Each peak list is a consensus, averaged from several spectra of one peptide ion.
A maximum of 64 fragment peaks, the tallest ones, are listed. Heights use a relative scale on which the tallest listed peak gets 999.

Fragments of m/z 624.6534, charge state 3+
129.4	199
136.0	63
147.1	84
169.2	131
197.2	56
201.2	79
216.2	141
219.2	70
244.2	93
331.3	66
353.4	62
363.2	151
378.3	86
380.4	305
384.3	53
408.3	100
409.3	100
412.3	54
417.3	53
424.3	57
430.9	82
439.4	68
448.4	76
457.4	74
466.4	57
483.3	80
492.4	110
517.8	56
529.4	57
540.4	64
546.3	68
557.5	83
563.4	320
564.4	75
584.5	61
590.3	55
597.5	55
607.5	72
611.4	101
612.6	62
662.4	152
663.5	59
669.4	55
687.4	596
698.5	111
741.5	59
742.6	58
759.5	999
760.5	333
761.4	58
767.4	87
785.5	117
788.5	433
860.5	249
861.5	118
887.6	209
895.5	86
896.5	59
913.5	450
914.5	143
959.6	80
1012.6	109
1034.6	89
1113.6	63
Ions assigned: 759.5 = y8 | 913.5 = b9 | 788.5 = y16^2 | 760.5 = y8 iso1 | 563.4 = y6 | 380.4 = y8^2 | 860.5 = y9 | 662.4 = y7 | 914.5 = b9 iso1 | 861.5 = y9 iso1 | 785.5 = b8 | 698.5 = b7 | 492.4 = y5 | 1012.6 = b10 | 611.4 = b6 | 767.4 = b8-H2O | 895.5 = b9-H2O | 378.3 = y4 | 147.1 = y1 | 557.5 = b11^2 | 430.9 = y9^2 | 959.6 = y10 | 448.4 = b9-H2O^2 | 564.4 = y6 iso1 | 457.4 = b9^2 | 546.3 = y6-NH3 | 540.4 = b5 | 1113.6 = b11 | 741.5 = y8-H2O | 663.5 = y7 iso1
Call: KPANEASSQVTPVANSSGK, probability 99%
Mods: none | Molecular formula: C77H130N24O30 | Theoretical neutral mass: 1870.9385 Da | Cleavages seen: 13 of 18 | Order not shown by the fragments: K1-A3, N4-E5, S16-G18

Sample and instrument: This sample is of Zea mays origin. Fragmentation: HCD. Low-resolution MS/MS; allow 0.5 m/z on fragment masses.